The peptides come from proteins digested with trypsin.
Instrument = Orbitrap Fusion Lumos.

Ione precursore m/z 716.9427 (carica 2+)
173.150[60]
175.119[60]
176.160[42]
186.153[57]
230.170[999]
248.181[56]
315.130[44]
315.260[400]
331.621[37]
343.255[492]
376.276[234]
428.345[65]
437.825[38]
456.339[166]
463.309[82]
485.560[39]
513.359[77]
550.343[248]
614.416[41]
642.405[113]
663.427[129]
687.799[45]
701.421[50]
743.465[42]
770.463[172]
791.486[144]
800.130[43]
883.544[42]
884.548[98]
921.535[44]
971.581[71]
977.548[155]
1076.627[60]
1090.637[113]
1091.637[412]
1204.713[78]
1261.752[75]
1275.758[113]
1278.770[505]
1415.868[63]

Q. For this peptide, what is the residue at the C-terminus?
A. That is lysine (K).

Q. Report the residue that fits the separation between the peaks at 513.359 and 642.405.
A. Difference 129.046, in line with glutamate (E) (residue mass 129.043).

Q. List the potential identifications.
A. (+229.16)-IIGEQISSK(+229.16) [99%]

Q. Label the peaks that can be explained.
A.
376.276 y1
463.309 y2
550.343 y3
663.427 y4
791.486 y5
977.548 y7
1090.637 y8
343.255 b1
456.339 b2
513.359 b3
642.405 b4
770.463 b5
883.544 b6
315.260 a1
428.345 a2
315.130 int GEQ
230.170 tag ion